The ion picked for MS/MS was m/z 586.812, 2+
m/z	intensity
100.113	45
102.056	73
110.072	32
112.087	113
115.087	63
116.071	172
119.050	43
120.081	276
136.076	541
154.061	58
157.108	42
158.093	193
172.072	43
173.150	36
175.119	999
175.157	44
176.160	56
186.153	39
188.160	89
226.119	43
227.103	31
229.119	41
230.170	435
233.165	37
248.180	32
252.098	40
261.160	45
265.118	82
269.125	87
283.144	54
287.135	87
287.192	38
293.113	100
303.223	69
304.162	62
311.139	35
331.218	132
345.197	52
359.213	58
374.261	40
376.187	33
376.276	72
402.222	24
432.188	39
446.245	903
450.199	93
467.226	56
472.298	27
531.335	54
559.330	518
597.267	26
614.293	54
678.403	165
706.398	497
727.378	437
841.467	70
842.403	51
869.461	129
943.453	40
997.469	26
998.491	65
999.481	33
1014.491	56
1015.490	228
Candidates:
- [TMT6plex]-TDLFYER (confidence 99%)
Modified residues: a TMT 6/10/11-plex tag on the N-terminus
Explained intensity: 79%
Bond coverage: 6 of 6
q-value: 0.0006
Protein: PHD finger-like domain-containing protein 5A (Phf5a, P83870)
Location: 96-102
Observed mass: 1171.609 Da
Annotation:
102.056	imm E
112.087	imm R-NH3
120.081	imm F
136.076	imm Y
157.108	y1-H2O
158.093	y1-NH3
175.119	y1
229.119	internal DL
230.170	cleaved tag
233.165	internal LF-CO
261.160	internal LF
265.118	internal YE-CO
283.144	internal FY-CO
287.135	y2-NH3
293.113	internal YE
303.223	a1
304.162	y2
311.139	internal FY
331.218	b1
376.187	internal DLF
446.245	b2
450.199	y3-NH3
467.226	y3
531.335	a3
559.330	b3
597.267	y4-NH3
614.293	y4
678.403	a4
706.398	b4
727.378	y5
841.467	a5
842.403	y6
869.461	b5

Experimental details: Species: Mus musculus. Sample details: strain: C57BL/6 background; material: tibialis anterior muscle; health: mixed: healthy and Duchenne muscular dystrophy models; multiplexed genotypes: wild type, mdx, mdx52 (3 mice each); fraction: IEF fraction 37. Proteins were proteolysed with trypsin. Fragmentation was carried out by HCD, with Q Exactive as the instrument.